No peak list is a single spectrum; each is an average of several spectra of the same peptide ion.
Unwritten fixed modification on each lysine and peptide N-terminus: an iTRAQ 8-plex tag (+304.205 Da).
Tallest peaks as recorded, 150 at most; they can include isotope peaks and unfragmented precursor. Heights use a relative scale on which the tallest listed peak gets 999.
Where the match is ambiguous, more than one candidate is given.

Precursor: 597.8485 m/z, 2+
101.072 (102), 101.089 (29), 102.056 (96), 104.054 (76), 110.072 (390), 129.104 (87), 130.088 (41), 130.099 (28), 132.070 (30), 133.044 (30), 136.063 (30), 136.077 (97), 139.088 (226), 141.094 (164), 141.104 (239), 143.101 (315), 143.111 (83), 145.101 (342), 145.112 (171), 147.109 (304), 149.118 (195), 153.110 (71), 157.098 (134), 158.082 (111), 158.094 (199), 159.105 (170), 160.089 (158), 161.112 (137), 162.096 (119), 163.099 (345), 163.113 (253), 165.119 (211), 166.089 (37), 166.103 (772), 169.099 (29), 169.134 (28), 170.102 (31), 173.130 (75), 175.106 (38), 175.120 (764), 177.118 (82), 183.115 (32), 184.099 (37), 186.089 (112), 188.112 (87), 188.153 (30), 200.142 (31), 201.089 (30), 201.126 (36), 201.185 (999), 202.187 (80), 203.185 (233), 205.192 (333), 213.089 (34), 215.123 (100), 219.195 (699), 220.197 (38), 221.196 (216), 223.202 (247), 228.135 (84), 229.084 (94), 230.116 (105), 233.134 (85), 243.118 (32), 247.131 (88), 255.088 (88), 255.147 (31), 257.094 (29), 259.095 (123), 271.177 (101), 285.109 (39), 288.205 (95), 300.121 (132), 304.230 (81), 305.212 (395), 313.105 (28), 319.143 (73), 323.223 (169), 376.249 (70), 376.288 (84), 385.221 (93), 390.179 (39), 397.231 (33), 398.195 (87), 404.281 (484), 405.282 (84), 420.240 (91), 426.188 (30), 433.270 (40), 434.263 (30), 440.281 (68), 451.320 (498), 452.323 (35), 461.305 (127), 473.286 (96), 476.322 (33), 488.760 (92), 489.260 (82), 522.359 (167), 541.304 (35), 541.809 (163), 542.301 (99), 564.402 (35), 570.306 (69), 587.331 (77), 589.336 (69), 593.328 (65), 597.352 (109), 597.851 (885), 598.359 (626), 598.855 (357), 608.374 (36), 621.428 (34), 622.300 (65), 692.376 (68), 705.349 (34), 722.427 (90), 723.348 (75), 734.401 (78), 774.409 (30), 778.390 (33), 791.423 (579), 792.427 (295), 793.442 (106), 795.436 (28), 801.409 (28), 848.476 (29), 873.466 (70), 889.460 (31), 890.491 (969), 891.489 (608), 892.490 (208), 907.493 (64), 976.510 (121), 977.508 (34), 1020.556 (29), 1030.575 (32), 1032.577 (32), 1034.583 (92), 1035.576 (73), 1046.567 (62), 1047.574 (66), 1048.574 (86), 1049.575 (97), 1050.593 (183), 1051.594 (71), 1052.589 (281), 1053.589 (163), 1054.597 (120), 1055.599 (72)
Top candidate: VGFNANLR
Estimated probability: 99%
Formula: C46[13C]7H87N16[15N]O14; Protein: Aminoalkylphosphonate N-acetyltransferase (phnO, P16691); Protein positions: 36-43; Residues the ladder does not order: A5-N6
Fragment annotation: 175.120 (y1), 288.205 (y2), 473.286 (y4), 587.331 (y5), 734.401 (y6), 791.423 (y7), 404.281 (b1), 461.305 (b2), 608.374 (b3), 722.427 (b4), 907.493 (b6), 158.094 (y1-NH3), 271.177 (y2-NH3), 385.221 (y3-NH3), 570.306 (y5-NH3), 376.288 (a1), 589.336 (prec-NH3++), 597.851 (prec++), 319.143 (GFN internal), 390.179 (GFNA internal), 305.212 (cleaved tag), 405.282 (b1 iso1), 598.359 (prec++ iso1), 598.855 (prec++ iso2), 792.427 (y7 iso1), 793.442 (y7 iso2)

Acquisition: Source organism: Escherichia coli. Ion dissociation was performed by HCD.